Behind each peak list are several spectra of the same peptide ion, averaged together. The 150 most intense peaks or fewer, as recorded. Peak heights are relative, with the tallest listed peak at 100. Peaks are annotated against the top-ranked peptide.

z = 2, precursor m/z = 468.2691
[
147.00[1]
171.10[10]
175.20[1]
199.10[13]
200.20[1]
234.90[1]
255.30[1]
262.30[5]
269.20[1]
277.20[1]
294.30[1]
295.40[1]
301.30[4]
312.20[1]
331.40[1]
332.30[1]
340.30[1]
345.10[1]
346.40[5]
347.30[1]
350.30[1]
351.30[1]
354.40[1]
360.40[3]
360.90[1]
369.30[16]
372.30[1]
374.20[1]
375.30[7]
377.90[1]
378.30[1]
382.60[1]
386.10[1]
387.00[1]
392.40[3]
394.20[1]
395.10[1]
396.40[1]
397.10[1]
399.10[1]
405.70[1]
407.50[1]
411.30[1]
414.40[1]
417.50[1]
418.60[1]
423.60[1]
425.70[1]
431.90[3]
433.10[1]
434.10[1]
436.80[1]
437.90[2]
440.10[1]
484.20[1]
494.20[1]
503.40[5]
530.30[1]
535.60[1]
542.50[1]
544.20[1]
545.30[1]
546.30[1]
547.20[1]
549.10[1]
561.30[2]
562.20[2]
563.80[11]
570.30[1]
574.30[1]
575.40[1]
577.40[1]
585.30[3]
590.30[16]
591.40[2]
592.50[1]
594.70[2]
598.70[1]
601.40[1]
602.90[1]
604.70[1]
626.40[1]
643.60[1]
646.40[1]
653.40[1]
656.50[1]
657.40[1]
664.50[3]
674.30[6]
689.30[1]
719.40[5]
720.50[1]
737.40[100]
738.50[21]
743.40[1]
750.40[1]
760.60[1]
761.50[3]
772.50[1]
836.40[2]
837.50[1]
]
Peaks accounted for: 262.30 y2 +SR | 375.30 y3 +L | 503.40 y4 +Q | 590.30 y5 +S | 737.40 y6 +F | 369.30 y6^2+ | 836.40 y7 +V | 199.10 b2 +VV | 346.40 b3 +F | 674.30 b6 +SQL | 761.50 b7 +S | 719.40 y6-H2O | 360.40 y6-H2O^2+ | 171.10 a2 | 591.40 y5 isotope | 720.50 y6-H2O isotope | 738.50 y6 isotope | 837.50 y7 isotope
Best match: VVFSQLSR
Posterior probability: 99%
Modifications: none
Bond coverage: 7 of 7
Order not shown by the fragments: none

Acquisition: This sample is of Escherichia coli origin. Fragmentation was carried out by CID. MS2 resolution: low (0.5 m/z tolerance).